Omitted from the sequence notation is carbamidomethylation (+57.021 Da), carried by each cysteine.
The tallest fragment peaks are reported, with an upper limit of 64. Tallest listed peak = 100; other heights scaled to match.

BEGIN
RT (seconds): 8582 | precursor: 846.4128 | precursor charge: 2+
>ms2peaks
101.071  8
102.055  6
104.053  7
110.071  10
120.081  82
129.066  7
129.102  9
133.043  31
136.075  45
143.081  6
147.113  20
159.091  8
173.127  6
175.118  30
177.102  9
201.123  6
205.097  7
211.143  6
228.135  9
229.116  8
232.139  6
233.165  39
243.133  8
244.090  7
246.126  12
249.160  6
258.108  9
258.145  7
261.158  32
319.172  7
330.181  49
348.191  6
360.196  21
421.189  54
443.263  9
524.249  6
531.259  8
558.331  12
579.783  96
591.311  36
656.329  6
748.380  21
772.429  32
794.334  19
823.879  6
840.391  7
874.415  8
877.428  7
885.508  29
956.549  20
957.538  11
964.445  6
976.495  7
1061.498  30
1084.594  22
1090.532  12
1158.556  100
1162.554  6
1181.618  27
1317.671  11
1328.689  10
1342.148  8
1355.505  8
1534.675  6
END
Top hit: FLCLPPGITVCDSGR (99%)
Molecular formula: C73H118N20O22S2
Calculated mass: 1690.8171 Da
Mass error: -3.6 ppm
Intensity explained: 48%
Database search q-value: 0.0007
Measured neutral mass: 1690.811 Da
Order not shown by the fragments: F1-L2, G7-I8, T9-D12
What each peak is:
1158.56 y11
579.78 y11++
120.08 imm(F)
421.19 b3
233.17 a2
261.16 b2
133.04 imm(C(cam))
175.12 y1
1061.50 y10
794.33 y7
531.26 y10++
319.17 y3
211.14 internal LP
173.13 internal TV-CO
232.14 y2
964.45 y9
201.12 internal TV

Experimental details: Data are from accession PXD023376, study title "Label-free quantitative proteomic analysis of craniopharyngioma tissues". Sample from Homo sapiens. Peptides were generated by digestion with trypsin. Fragmentation was carried out by HCD, with Q Exactive Plus as the instrument.